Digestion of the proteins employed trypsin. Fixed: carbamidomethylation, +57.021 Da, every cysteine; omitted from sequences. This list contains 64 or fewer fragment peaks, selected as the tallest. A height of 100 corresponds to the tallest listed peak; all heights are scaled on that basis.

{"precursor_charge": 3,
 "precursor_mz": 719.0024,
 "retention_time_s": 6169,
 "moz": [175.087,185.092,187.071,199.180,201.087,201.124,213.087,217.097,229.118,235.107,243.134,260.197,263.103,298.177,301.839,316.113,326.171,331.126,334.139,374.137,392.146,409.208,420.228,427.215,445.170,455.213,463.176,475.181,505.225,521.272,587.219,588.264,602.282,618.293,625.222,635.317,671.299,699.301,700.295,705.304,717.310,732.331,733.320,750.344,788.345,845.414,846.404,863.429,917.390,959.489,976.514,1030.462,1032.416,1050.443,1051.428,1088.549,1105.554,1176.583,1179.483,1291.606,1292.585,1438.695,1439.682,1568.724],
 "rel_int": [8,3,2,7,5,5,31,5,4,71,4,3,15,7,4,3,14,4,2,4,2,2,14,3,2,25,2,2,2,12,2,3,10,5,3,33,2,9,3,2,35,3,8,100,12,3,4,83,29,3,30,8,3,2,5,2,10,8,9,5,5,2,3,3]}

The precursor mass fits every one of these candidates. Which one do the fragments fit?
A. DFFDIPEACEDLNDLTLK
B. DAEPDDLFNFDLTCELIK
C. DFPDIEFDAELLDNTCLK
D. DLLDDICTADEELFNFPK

Answer: C
b and y ions that find a matching peak: 3 for A, 3 for B, 17 for C and 1 for D.

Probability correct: 99%
Annotation:
185.092	PD-CO internal
187.071	DA internal
201.087	AE internal
201.124	DI-CO internal
213.087	PD internal
229.118	DI internal
235.107	a2
243.134	IE internal
260.197	y2
263.103	b2
316.113	DAE internal
326.171	PDI internal
331.126	DNT internal
334.139	FDA internal
374.137	EFD-H2O internal
392.146	EFD internal
420.228	y3
455.213	PDIE internal
475.181	b4
505.225	DIEF internal
521.272	y4
588.264	b5
602.282	PDIEF internal
618.293	y5-NH3
635.317	y5
699.301	b6-H2O
717.310	b6
732.331	y6-H2O
733.320	y6-NH3
750.344	y6
845.414	y7-H2O
846.404	y7-NH3
863.429	y7
959.489	y8-NH3
976.514	y8
1050.443	b9
1105.554	y9
1176.583	y10
1179.483	b10
1291.606	y11
1438.695	y12